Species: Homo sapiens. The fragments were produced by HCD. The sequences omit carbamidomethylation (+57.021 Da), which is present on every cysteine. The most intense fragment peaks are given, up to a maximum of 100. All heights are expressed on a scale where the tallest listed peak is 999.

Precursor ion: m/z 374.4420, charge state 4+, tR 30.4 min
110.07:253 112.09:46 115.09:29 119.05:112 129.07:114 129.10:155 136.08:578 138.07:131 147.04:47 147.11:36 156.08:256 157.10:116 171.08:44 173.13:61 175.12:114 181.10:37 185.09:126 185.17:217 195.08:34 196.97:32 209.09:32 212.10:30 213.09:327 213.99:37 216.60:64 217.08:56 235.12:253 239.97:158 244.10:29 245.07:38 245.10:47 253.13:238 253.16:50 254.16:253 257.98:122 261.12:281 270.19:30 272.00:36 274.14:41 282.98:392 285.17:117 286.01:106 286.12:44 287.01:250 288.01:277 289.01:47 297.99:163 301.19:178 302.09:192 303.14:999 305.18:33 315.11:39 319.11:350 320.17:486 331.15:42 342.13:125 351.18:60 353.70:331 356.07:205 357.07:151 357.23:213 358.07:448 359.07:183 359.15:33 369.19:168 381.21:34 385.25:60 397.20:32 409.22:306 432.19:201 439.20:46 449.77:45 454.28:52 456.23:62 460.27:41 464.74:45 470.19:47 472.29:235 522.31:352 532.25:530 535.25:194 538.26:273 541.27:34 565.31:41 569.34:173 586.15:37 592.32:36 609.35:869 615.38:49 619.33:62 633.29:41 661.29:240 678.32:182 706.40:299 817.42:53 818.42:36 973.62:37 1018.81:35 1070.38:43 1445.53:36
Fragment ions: 303.14 (b(2)-17), 609.35 (y(5)), 136.08 (imm. Y), 532.25 (b(4)), 320.17 (b(2)), 522.31 (y(4)), 353.70 (y(6)^2), 213.09 (int PD), 706.40 (y(6)), 156.08 (y(1)), 110.07 (imm. H), 235.12 (y(2)-18), 254.16 (int RP), 661.29 (b(5)), 253.13 (y(2)), 357.23 (int SLR), 535.25 (b(9)-17^2), 369.19 (int RPD), 138.07 (y(1)-18), 185.09 (int PS), 342.13 (int PDE), 157.10 (int PS-28), 454.28 (int PSLR), 470.19 (int PDEQ), 112.09 (imm. R-17), 331.15 (b(5)^2), 592.32 (y(5)-17), 305.18 (y(5)^2), 270.19 (int LR)
Proposed peptide: YRPDEQPSLRPH, 99%
Modifications: none
Elemental formula: C65H99N21O20
Calculated mass: 1493.7375 Da
Precursor mass error: +0.9 ppm
Explained intensity: 50%
Observed mass: 1493.739 Da